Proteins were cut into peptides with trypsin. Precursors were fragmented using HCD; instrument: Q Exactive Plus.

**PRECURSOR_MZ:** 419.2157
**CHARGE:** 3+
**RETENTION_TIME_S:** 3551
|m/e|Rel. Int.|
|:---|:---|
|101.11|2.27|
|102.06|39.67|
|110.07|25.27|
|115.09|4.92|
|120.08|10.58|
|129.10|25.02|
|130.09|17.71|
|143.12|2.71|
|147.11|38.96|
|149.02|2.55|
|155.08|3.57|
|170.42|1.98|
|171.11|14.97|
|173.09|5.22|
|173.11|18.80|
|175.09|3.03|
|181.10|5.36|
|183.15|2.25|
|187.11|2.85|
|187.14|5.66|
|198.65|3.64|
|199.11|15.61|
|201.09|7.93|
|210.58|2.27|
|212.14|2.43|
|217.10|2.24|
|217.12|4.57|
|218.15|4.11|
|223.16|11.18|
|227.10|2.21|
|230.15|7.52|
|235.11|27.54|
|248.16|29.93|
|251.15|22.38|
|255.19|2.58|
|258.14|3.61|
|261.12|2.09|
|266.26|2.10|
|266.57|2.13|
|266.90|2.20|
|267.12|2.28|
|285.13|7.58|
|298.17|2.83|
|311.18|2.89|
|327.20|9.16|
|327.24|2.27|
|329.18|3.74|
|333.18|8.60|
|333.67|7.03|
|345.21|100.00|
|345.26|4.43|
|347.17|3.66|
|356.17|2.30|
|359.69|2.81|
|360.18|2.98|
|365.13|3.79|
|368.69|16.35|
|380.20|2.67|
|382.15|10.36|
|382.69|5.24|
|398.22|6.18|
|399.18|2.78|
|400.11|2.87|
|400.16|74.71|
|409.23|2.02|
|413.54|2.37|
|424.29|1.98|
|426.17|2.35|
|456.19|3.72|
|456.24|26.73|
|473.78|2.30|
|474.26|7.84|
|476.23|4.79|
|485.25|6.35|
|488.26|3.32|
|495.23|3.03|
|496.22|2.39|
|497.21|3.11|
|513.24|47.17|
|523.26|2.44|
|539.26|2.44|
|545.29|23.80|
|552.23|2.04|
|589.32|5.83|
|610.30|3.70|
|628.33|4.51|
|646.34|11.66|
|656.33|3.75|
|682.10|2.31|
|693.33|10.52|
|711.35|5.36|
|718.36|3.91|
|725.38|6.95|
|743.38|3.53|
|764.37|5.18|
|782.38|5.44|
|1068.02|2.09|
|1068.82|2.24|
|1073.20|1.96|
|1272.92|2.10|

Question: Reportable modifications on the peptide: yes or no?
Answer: None.

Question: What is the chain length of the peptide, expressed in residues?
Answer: Residue count: 11.

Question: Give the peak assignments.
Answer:
ion	m/z
y1	147.11
y2	248.16
y3	345.21
y3++	173.11
y4	474.26
y5	545.29
y6	646.34
b3	400.16
b4	513.24
b5	610.30
b6	711.35
b6++	356.17
b7	782.38
y1-H2O	129.10
y1-NH3	130.09
y2-H2O	230.15
y3-H2O	327.20
y4-H2O	456.24
y6-H2O	628.33
y7-H2O	725.38
y9-H2O++	488.26
b3-H2O	382.15
b4-H2O	495.23
b6-H2O	693.33
b6-H2O++	347.17
b7-H2O	764.37
b7-H2O++	382.69
a2	235.11
a4	485.25
precursor-NH3+++	413.54
int(TA-H2O)	155.08
int(PT-CO)	171.11
int(TA)	173.09
int(PT-H2O)	181.10
int(PT)	199.11
int(AE)	201.09
int(HL-CO)	223.16
int(EP)	227.10
int(HL)	251.15
int(FH)	285.13
int(FHL)	398.22
K immonium	101.11
E immonium	102.06
H immonium	110.07
F immonium	120.08

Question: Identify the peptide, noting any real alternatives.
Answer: DFHLPTAEPTK
Probability correct: 99%

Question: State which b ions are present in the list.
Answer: b3, b4, b5, b6 and b7.